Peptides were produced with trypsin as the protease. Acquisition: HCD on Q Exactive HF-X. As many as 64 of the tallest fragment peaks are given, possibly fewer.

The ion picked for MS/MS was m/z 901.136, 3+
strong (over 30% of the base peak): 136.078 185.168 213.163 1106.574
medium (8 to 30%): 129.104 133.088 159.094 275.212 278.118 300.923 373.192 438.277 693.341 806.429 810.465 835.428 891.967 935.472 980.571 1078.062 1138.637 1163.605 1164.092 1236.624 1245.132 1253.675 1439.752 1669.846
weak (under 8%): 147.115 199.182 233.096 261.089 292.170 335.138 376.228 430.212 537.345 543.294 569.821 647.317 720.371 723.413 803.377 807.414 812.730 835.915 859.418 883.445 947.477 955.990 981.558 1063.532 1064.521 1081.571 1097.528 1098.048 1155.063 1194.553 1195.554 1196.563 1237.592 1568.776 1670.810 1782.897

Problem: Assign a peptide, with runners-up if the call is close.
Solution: LVYNGPFQLTEWDGTGLSWVYKK
Certainty: confident

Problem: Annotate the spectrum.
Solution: 185.168 a_2, 213.163 b_2, 136.078 imm Y, 1106.574 y_19^2, 1245.132 y_21^2, 1138.637 y_10, 1078.062 y_18^2, 438.277 y_3, 1163.605 y_20^2, 159.094 imm W, 129.104 y_1-H2O, 278.118 int(YN), 1236.624 y_11-NH3, 891.967 y_15^2, 1253.675 y_11, 810.465 y_6, 980.571 y_8, 1439.752 y_12, 835.428 y_14^2, 373.192 int(PFQ), 1669.846 y_14, 275.212 y_2, 147.115 y_1, 537.345 y_4, 292.170 int(YK), 376.228 b_3, 569.821 y_10^2, 883.445 y_15-NH3^2, 1568.776 y_13, 1098.048 y_19-NH3^2, 335.138 int(YNG), 955.990 y_16^2, 947.477 y_16-NH3^2, 720.371 y_12^2, 430.212 int(GPFQ)
Likely co-fragmented peptide: VDNFLNHQIDPVLMQEIGNEFAR [z=3] - 693.341 y_6, 806.429 y_7, 935.472 y_8, 1063.532 y_9